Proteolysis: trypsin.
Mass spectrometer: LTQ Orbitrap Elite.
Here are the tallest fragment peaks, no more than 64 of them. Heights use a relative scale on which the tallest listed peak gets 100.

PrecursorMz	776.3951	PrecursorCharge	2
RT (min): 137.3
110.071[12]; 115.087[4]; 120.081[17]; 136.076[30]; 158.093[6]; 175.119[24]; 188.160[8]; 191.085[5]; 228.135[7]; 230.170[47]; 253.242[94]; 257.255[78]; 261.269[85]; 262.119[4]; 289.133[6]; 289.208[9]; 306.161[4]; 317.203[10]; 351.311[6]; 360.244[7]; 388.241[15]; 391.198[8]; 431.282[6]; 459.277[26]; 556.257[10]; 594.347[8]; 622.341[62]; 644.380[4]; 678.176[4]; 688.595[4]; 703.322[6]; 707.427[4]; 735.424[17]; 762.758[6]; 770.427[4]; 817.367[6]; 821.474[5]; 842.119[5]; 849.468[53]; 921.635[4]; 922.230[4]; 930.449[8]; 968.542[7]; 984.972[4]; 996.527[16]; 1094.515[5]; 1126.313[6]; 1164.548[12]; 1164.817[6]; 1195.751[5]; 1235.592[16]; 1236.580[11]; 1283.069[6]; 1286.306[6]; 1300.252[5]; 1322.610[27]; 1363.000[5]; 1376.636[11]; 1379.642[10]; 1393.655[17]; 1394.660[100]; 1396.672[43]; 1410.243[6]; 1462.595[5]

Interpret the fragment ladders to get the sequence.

The 2+ precursor at m/z 776.3951 corresponds to a neutral mass of 1550.776 Da.

y series, C-terminal residue first, counted from water plus a proton (19.018):
y1 175.119: +156.101 = R
y2 306.161: +131.042 = M
y4 556.257: +250.096 = a gap, perhaps S + Y
y5 703.322: +147.065 = F
y6 817.367: +114.045 = N
y7 930.449: +113.082 = L/I
y9 1164.548: +234.099 = a gap, perhaps A + Y, or F + S, or H + P
y10 1235.592: +71.044 = A
Subtracting the last y ion from MH+: 316.19 = S with the terminal +229.16

With a proton (1.007) as the starting point, the b ladder from the N-terminus reads:
b1 317.203: +316.196 = S with the terminal +229.16
b2 388.241: +71.038 = A
b3 459.277: +71.036 = A
b4 622.341: +163.064 = Y
b5 735.424: +113.083 = L/I
b6 849.468: +114.044 = N
b7 996.527: +147.059 = F

From these steps alone: (tmt)-SAAYLNF[250.096 Da]MR. L is written for L/I.

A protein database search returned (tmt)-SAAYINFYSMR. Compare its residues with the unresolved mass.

250.096 Da is YS, whose residues add up to 250.095.
The whole peptide comes to 1550.775 Da, against 1550.776 measured.

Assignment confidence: near certain
Interpreted peaks:
120.081 F immonium
136.076 Y immonium
158.093 y1-NH3
175.119 y1
230.170 whole tag
289.133 y2-NH3
289.208 a1
306.161 y2
317.203 b1
360.244 a2
388.241 b2
391.198 internal-YIN
431.282 a3
459.277 b3
556.257 y4
594.347 a4
622.341 b4
703.322 y5
707.427 a5
735.424 b5
817.367 y6
821.474 a6
849.468 b6
930.449 y7
968.542 a7
996.527 b7
1164.548 y9
1235.592 y10